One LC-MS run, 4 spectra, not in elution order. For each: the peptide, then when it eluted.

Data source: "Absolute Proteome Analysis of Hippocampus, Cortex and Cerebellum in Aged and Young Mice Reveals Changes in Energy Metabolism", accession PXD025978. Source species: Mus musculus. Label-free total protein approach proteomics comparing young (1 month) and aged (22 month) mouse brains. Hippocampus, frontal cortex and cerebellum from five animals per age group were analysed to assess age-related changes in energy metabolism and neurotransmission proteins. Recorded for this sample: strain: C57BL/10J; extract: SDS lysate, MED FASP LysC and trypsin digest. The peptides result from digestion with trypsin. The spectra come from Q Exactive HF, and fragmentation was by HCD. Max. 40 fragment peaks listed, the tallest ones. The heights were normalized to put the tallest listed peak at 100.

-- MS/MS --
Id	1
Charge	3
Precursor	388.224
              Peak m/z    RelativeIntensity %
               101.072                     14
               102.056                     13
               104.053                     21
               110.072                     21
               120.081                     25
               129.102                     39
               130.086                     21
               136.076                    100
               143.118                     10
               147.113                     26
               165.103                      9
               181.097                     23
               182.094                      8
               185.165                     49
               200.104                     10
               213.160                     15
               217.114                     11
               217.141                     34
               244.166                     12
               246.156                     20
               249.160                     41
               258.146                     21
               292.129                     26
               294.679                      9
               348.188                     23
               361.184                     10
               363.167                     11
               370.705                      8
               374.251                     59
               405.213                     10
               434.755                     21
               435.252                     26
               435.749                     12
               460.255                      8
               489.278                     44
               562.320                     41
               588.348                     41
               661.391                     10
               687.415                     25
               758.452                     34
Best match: LYQAVVDARK [very strong]
Labelled peaks: imm Q at 101.072; y1-H2O at 129.102; y1-NH3 at 130.086; imm Y at 136.076; y1 at 147.113; int QA at 200.104; a2 at 249.160; int YQ at 292.129; y5 2+ at 294.679; int YQA at 363.167; y3 at 374.251; b3 at 405.213; y8-H2O 2+ at 434.755; y4 at 489.278; y5 at 588.348; y6 at 687.415; y7 at 758.452
Retention time: 33.0 min

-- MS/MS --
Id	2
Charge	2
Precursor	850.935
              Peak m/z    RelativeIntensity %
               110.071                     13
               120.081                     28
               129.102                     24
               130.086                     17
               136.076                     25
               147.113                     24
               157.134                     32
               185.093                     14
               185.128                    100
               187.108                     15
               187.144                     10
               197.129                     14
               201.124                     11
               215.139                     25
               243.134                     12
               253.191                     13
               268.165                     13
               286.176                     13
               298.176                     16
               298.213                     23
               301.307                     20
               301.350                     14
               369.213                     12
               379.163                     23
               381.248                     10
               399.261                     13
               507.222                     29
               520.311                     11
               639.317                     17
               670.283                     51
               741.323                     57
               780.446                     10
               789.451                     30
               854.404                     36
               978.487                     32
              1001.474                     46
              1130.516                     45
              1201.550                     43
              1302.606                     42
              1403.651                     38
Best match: LALTTAEFLAYQCEK [very strong]
Labelled peaks: imm F at 120.081; y1-H2O at 129.102; y1-NH3 at 130.086; imm Y at 136.076; y1 at 147.113; a2 at 157.134; b2 at 185.128; int LT-CO at 187.144; int LT-H2O at 197.129; int LT at 215.139; int ALT-H2O at 268.165; int ALT at 286.176; b3 at 298.213; y3 at 379.163; b4-H2O at 381.248; b4 at 399.261; y4 at 507.222; y5 at 670.283; y6 at 741.323; y7 at 854.404; y8 at 1001.474; y9 at 1130.516; y10 at 1201.550; y11 at 1302.606; y12 at 1403.651
Retention time: 99.6 min

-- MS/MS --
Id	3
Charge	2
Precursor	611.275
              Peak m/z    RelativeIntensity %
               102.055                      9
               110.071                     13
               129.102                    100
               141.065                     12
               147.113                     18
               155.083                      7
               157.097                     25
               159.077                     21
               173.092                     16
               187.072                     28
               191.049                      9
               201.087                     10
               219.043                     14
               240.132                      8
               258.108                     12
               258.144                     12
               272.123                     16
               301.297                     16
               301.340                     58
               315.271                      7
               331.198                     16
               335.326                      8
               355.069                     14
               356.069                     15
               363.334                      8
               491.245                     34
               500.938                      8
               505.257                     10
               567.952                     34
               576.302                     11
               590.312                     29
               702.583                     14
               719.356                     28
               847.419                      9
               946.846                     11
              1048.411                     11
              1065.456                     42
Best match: GVDCQEVSQEK [very strong]
Labelled peaks: imm E at 102.055; a2 at 129.102; y1 at 147.113; b2 at 157.097; int DC-CO at 191.049; int DC at 219.043; int QE at 258.108; y2-H2O at 258.144; b3 at 272.123; y4 at 491.245; y5 at 590.312; y6 at 719.356; y7 at 847.419; y9-NH3 at 1048.411; y9 at 1065.456
Retention time: 26.2 min

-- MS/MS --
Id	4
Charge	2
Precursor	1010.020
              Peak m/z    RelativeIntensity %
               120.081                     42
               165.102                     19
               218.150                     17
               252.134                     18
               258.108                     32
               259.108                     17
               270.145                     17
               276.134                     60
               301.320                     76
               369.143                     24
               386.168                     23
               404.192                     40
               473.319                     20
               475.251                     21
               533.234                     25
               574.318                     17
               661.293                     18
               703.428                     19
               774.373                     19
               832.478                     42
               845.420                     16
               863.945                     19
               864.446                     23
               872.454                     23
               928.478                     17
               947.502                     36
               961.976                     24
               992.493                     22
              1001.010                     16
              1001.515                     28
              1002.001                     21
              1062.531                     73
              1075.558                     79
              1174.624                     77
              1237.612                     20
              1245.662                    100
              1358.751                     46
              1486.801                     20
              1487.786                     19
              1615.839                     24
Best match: FQQEQLAVQDEMVRVAK [very strong]
Labelled peaks: imm F at 120.081; y2 at 218.150; int QE at 258.108; b2-NH3 at 259.108; b2 at 276.134; int QQE at 386.168; b3 at 404.192; y4 at 473.319; b4 at 533.234; b5 at 661.293; y6 at 703.428; b6 at 774.373; y7 at 832.478; b7 at 845.420; y15-NH3 2+ at 863.945; y15-NH3 2+ 13C at 864.446; y15 2+ at 872.454; y8 at 947.502; p-H2O 2+ at 1001.010; p-NH3 2+ at 1001.515; y9 at 1075.558; y10 at 1174.624; y11 at 1245.662; y12 at 1358.751; y13 at 1486.801; y14 at 1615.839
Probably co-isolated: NFSVGRQTTAPATMSTAASGTTM[+15.9949]GLVEQAK/3 at m/z 1010.50, with y4 at 475.251; y5 at 574.318; b10 at 1062.531; y12 at 1237.612
Retention time: 67.9 min